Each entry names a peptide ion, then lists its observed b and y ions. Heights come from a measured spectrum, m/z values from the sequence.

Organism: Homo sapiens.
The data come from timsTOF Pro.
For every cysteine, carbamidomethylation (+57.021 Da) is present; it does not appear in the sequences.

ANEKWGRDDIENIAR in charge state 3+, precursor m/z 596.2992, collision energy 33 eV
315.130 <0.29> "b3"
359.240 <0.31> "y3"
443.225 <0.27> "b4"
473.283 <0.21> "y4"
536.744 <0.16> "b9++"
579.797 <0.47> "y10++"
593.286 <0.35> "b10++"
602.326 <0.33> "y5"
629.304 <0.16> "b5"
672.836 <1.00> "y11++"
715.410 <0.20> "y6"
736.884 <0.31> "y12++"
771.371 <0.03> "b13++"
801.405 <0.56> "y13++"
830.437 <0.22> "y7"
858.427 <0.30> "y14++"
945.464 <0.24> "y8"

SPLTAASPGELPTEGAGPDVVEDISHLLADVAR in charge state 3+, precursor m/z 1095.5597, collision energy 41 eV
298.176 <0.44> "b3"
345.224 <0.59> "y3"
399.224 <0.91> "b4"
460.251 <0.44> "y4"
470.261 <0.68> "b5"
541.298 <0.50> "b6"
628.330 <0.89> "b7"
669.854 <0.18> "y12++"
719.388 <0.87> "y13++"
725.383 <0.50> "b8"
981.548 <0.25> "y9"
1024.531 <0.63> "b11"
1131.074 <1.00> "y22++"
1187.616 <0.57> "y23++"
1280.648 <0.73> "y25++"
1329.174 <0.48> "y26++"
1408.695 <0.96> "b15"

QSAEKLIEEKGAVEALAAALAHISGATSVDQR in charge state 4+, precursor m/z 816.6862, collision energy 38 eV
303.178 <0.88> "y2"
544.273 <0.44> "b5"
578.814 <0.76> "b10++"
585.797 <0.97> "y11++"
621.315 <1.00> "y12++"
642.843 <0.73> "b12++"
677.857 <0.77> "y13++"
705.353 <0.53> "y6"
748.894 <0.87> "y15++"
770.441 <0.34> "b7"
776.390 <0.80> "y7"
784.413 <0.63> "y16++"
833.411 <0.32> "y8"
840.955 <0.71> "y17++"
876.474 <0.62> "y18++"
884.478 <0.82> "b17++"
899.483 <0.61> "b8"
919.997 <0.81> "b18++"
920.443 <0.69> "y9"
940.995 <0.62> "y19++"
955.515 <0.43> "b19++"
990.529 <0.44> "y20++"
1012.057 <0.77> "b20++"
1028.526 <0.58> "b9"
1033.527 <0.17> "y10"
1054.558 <0.42> "y22++"
1170.586 <0.78> "y11"
1280.193 <0.81> "b26++"

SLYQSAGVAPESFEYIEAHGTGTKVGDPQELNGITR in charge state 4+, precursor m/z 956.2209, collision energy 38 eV
364.187 <0.39> "b3"
492.245 <1.00> "b4"
579.277 <0.12> "b5"
707.336 <0.33> "b7"
806.404 <0.28> "b8"
877.441 <0.21> "b9"
1027.553 <0.71> "y9"

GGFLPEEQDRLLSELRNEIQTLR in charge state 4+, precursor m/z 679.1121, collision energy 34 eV
262.119 <1.00> "b3"
571.836 <0.67> "y9++"
736.415 <0.85> "y12++"
759.436 <0.64> "y6"
858.399 <0.08> "b8"
871.008 <0.09> "y14++"
928.521 <0.18> "y15++"

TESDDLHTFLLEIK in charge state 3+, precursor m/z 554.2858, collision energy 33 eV
502.324 <1.00> "y4"
762.476 <0.59> "y6"
798.326 <0.67> "b7"
863.524 <0.52> "y7"
1000.583 <0.56> "y8"
1514.737 <0.12> "b13"

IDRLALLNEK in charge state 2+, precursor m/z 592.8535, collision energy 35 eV
276.155 <0.70> "y2"
385.219 <0.73> "b3"
390.198 <0.73> "y3"
498.303 <0.88> "b4"
503.282 <0.34> "y4"
569.341 <0.49> "b5"
616.366 <0.65> "y5"
682.425 <1.00> "b6"
795.509 <0.55> "b7"
800.488 <0.43> "y7"
909.552 <0.61> "b8"
1038.594 <0.32> "b9"

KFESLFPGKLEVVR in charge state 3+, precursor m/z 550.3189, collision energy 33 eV
502.298 <0.33> "y4"
522.814 <0.23> "y9++"
605.329 <0.21> "b5"
615.382 <0.27> "y5"
743.477 <0.09> "y6"
752.398 <0.03> "b6"
760.927 <0.43> "y13++"
800.499 <0.36> "y7"
897.552 <1.00> "y8"
1044.620 <0.21> "y9"
1373.779 <0.28> "y12"

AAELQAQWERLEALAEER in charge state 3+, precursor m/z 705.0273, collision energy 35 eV
272.124 <0.53> "b3"
304.162 <0.75> "y2"
385.208 <0.51> "b4"
504.241 <0.50> "y4"
513.267 <0.83> "b5"
617.325 <0.39> "y5"
688.362 <0.57> "y6"
701.360 <0.60> "y11++"
712.362 <0.28> "b7"
765.389 <0.45> "y12++"
800.908 <0.69> "y13++"
817.405 <0.65> "y7"
864.937 <1.00> "y14++"
921.479 <0.48> "y15++"
930.489 <0.39> "y8"
986.000 <0.57> "y16++"
1021.519 <0.45> "y17++"

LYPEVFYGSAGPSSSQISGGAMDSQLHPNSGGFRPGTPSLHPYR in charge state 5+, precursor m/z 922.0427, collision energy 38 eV
503.250 <1.00> "b4"
514.270 <0.69> "y9++"
749.387 <0.41> "b6"
912.450 <0.74> "b7"
920.466 <0.37> "y17++"
969.472 <0.36> "b8"
988.996 <0.75> "y18++"
1056.504 <0.98> "b9"
1127.541 <0.64> "b10"
1184.562 <0.51> "b11"

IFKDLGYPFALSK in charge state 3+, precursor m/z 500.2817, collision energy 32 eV
347.229 <0.95> "y3"
389.255 <0.51> "b3"
418.266 <1.00> "y4"
565.334 <0.74> "y5"
662.387 <0.60> "y6"
674.387 <0.45> "b6"
995.556 <0.59> "y9"
1110.583 <0.49> "y10"

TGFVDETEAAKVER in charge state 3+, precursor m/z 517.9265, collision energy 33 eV
306.145 <0.85> "b3"
403.230 <1.00> "y3"
452.248 <0.81> "y8++"
531.325 <0.48> "y4"
574.283 <0.43> "y10++"
575.275 <0.66> "b11++"
602.362 <0.74> "y5"
673.399 <0.50> "y6"
802.442 <0.55> "y7"
903.489 <0.28> "y8"
1032.532 <0.25> "y9"
1147.559 <0.12> "y10"
1149.542 <0.34> "b11"

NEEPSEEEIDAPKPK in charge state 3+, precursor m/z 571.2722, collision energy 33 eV
244.093 <0.69> "b2"
372.261 <1.00> "y3"
373.135 <0.62> "b3"
469.313 <0.81> "y4"
470.188 <0.54> "b4"
540.350 <0.60> "y5"
655.377 <0.41> "y6"
670.341 <0.66> "y12++"
686.263 <0.58> "b6"
768.461 <0.59> "y7"
897.504 <0.29> "y8"
1026.547 <0.66> "y9"
1155.589 <0.32> "y10"